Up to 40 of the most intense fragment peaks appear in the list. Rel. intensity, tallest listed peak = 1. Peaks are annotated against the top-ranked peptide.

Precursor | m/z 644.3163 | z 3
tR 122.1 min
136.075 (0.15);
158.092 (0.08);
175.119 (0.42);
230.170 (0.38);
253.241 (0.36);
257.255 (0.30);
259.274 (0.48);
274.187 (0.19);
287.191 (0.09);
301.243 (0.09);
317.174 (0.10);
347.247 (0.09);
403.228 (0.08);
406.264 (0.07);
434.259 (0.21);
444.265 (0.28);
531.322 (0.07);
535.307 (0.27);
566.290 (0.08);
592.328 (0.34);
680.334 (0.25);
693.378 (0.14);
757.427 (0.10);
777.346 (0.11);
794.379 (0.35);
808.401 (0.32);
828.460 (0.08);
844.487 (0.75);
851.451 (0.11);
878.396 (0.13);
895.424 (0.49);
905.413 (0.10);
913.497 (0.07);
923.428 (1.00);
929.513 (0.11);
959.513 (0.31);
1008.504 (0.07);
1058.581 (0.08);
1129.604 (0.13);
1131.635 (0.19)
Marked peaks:
immonium Y: 136.075
y1-17: 158.092
y1: 175.119
whole tag: 230.170
y2: 274.187
b1: 287.191
y3: 403.228
a2: 406.264
b2: 434.259
b3: 535.307
y4: 566.290
b4: 592.328
y5: 680.334
b5: 693.378
y6-17: 777.346
y6: 794.379
b6: 808.401
y7-17: 878.396
y7: 895.424
b7-18: 905.413
b7: 923.428
y8: 1008.504
Peptide candidates: {"(tmt)-GFTGTDDLTNNYEVR": "high"}
Modified residues: a TMT 6/10/11-plex tag on the N-terminus; Chemical formula: C80[13C]4H128N21[15N]O30; Monoisotopic mass: 1929.9271 Da; Mass error: -0.0 ppm; Intensity explained: 59%; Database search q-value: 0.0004; Precursor neutral mass: 1929.927 Da; Stretches of unproven order: none

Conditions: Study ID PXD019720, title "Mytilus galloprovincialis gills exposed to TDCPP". Organism(s): Mytilus galloprovincialis. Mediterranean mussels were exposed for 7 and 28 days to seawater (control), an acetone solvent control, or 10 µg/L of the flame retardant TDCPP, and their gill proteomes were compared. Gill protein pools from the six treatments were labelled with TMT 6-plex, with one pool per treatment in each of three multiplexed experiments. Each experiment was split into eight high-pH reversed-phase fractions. Sample conditions: run type: fraction series; material: gills; mixed conditions: control, solvent control (acetone) and TDCPP 10 µg/L at 7 and 28 days; extract: high pH reversed-phase peptide fraction; fraction: fraction 3. The protease used was trypsin. Instrument | LTQ Orbitrap Elite.